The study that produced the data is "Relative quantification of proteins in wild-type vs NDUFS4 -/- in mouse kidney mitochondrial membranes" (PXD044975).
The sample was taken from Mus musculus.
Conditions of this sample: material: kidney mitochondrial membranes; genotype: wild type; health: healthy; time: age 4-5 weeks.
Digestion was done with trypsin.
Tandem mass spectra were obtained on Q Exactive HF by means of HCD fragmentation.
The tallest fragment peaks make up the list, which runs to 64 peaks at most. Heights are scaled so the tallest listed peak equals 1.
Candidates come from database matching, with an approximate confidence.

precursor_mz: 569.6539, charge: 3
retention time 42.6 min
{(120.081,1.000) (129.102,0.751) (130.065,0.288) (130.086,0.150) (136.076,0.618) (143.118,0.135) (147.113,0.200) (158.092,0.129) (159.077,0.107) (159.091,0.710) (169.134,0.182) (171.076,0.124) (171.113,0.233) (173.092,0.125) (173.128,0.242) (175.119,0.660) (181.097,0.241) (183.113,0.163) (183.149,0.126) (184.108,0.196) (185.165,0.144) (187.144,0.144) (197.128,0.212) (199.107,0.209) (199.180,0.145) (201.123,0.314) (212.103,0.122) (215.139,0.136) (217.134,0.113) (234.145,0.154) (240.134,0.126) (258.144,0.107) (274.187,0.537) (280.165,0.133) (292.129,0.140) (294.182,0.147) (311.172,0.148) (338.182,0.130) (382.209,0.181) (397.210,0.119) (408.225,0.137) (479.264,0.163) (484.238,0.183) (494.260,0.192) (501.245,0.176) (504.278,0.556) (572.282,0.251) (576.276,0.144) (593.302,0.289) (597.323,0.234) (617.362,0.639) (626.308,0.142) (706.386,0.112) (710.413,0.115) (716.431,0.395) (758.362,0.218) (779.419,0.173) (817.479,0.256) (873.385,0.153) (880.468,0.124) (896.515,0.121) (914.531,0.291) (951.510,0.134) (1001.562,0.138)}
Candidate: NPPVNAISPTVITEVR
Match confidence: 0.99
Molecular formula: C75H127N21O24; Monoisotopic mass: 1705.9363 Da; Backbone bonds with an ion: 11 of 15; Protein: Peroxisomal bifunctional enzyme (Ehhadh, Q9DBM2); Protein positions: 18-33; Observed mass: 1705.940 Da
Annotated peaks:
  158.09 y(1)-NH3
  175.12 y(1)
  184.11 a(2)
  212.10 b(2)
  274.19 y(2)
  292.13 b(3)-NH3
  294.18 int(PPV)
  311.17 int(PVN)
  382.21 int(PVNA)
  408.23 b(4)
  479.26 int(PPVNA)
  504.28 y(4)
  576.28 b(6)-NH3
  593.30 b(6)
  617.36 y(5)
  706.39 b(7)
  716.43 y(6)
  817.48 y(7)
  896.52 y(8)-H2O
  914.53 y(8)
  1001.56 y(9)